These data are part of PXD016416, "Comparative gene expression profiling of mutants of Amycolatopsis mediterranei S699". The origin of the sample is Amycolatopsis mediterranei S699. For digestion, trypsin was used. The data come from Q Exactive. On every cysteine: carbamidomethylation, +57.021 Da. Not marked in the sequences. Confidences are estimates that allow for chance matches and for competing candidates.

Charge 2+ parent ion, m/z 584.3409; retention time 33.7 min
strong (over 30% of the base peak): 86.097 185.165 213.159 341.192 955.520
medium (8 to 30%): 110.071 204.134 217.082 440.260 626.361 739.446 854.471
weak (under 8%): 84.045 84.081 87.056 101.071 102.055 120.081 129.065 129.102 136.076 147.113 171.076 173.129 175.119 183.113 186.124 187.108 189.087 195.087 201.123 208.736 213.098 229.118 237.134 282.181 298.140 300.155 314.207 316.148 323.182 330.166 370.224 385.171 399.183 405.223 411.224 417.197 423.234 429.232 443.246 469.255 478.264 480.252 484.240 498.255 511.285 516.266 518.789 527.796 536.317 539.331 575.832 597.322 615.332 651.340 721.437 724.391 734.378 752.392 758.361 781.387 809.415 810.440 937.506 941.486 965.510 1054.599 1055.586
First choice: LVTDLSVVHGK (prob. 0.99)
Chemical formula: C52H90N14O16
Calculated mass: 1166.6659 Da
Precursor error: +1.1 ppm
Matched intensity: 85%
Bonds covered: 10 of 10
Protein match: Orotate phosphoribosyltransferase (pyrE, A0A9R0UG48)
Location: 17-27
Neutral mass: 1166.667 Da
Fragment matches: y1 (147.113) | y2 (204.134) | y3 (341.192) | y4 (440.260) | y5 (539.331) | y6 (626.361) | y7 (739.446) | y7++ (370.224) | y8 (854.471) | y9 (955.520) | y9++ (478.264) | y10++ (527.796) | b2 (213.159) | b3 (314.207) | b4 (429.232) | b10++ (511.285) | y1-H2O (129.102) | y2-H2O (186.124) | y2-NH3 (187.108) | y3-H2O (323.182) | y4-NH3 (423.234) | y7-H2O (721.437) | y9-H2O (937.506) | y9-H2O++ (469.255) | y10-H2O++ (518.789) | b4-H2O (411.224) | a2 (185.165) | internal VT-CO (173.129) | internal VT-H2O (183.113) | internal TD-CO (189.087) | internal HG (195.087) | internal VT (201.123) | internal TD (217.082) | internal DL (229.118) | internal VH (237.134) | internal VTD-H2O (298.140) | internal VTD (316.148) | internal TDL (330.166) | internal TDLS (417.197) | imm K-NH3 (84.081) | imm L/I (86.097) | imm H (110.071)